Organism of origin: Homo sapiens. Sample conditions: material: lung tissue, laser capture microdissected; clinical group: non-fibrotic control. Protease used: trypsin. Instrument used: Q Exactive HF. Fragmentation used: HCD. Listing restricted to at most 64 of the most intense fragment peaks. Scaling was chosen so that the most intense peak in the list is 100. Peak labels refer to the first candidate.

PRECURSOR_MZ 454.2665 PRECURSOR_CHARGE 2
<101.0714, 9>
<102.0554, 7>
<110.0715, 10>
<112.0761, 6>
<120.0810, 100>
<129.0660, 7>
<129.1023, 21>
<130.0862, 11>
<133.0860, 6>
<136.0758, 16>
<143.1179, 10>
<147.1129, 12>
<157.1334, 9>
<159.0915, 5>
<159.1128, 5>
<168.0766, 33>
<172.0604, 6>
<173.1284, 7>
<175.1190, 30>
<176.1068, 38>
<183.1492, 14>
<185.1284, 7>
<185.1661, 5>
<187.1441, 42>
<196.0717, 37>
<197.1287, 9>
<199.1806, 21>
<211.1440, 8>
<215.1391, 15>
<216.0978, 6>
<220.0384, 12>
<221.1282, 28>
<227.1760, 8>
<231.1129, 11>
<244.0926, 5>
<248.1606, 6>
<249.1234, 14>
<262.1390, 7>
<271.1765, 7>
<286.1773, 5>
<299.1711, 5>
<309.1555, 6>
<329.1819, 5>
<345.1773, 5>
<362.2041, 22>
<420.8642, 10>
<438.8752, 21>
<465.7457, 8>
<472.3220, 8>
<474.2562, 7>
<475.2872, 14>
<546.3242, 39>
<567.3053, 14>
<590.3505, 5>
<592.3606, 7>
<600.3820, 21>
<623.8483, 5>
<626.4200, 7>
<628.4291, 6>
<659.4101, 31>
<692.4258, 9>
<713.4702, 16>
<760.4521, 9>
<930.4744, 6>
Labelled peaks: {"120.0810": "F immonium", "129.1023": "y1-H2O", "130.0862": "y1-NH3", "147.1129": "y1", "221.1282": "a2", "231.1129": "b2-H2O", "248.1606": "y2", "249.1234": "b2", "286.1773": "int TIA", "299.1711": "int AIN", "329.1819": "int INT", "345.1773": "y3-NH3", "362.2041": "b3", "475.2872": "y4", "546.3242": "b5", "659.4101": "y6", "760.4521": "y7"}
Candidate: FTIAINTK (prob. 99%)
Explained intensity: 38%; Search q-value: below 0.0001; Protein match: Polyunsaturated fatty acid 5-lipoxygenase (ALOX5, P09917); Location: 403-410; Residues whose order the peaks leave open: none